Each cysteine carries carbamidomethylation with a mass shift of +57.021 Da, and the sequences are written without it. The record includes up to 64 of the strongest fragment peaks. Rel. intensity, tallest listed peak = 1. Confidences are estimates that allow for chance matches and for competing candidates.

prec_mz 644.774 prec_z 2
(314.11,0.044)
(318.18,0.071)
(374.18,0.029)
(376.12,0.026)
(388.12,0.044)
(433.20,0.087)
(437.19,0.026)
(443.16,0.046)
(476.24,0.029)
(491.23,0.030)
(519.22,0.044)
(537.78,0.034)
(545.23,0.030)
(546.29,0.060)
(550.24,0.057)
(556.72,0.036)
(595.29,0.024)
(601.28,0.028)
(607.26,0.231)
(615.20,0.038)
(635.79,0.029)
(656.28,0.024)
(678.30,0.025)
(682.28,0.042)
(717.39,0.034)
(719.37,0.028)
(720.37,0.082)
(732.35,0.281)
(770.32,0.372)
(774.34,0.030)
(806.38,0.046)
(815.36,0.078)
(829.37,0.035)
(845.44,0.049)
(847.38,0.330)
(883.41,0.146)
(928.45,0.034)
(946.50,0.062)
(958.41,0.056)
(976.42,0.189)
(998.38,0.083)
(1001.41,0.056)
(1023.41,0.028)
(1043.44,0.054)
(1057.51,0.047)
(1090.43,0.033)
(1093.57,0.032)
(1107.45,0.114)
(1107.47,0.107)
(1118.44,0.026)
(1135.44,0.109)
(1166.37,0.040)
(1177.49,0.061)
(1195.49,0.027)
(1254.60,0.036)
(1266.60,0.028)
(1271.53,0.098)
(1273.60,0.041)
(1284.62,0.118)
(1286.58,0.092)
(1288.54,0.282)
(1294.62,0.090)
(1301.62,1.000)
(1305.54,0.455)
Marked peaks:
y4: 550.24
y5 +G: 607.26
y6 +Y: 770.32
y7 +L: 883.41
y8 +C: 1043.44
b5: 519.22
b6 +Y: 682.28
y7-H2O++: 433.20
b4-H2O: 388.12
a5: 491.23
precursor: 1288.54
Likeliest peptide: TGSCLYGNTCR, 0.99
PTMs: only the fixed ones
Chemical formula: C50H81N17O19S2
Calculated mass: 1287.5336 Da
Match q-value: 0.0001
Source protein: Zinc finger CCCH domain-containing protein 13 (Zc3h13, E9Q784)
Species: Mus musculus
Observed mass: 1287.533 Da
Order not shown by the fragments: T1-S3, N8-R11

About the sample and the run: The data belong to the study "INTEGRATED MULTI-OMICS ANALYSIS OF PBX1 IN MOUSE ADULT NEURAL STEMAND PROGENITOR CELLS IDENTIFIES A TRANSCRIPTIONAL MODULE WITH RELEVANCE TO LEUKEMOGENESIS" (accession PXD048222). Origin (species): Mus musculus. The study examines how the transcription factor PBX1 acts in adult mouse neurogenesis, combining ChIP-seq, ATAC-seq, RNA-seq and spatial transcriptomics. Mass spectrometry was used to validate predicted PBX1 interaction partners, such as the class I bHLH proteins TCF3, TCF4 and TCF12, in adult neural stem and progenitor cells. Peptides were generated by digestion with trypsin. Source instrument: timsTOF Pro 2. Fragment peaks have been charge-reduced to 1+ wherever their charge could be determined.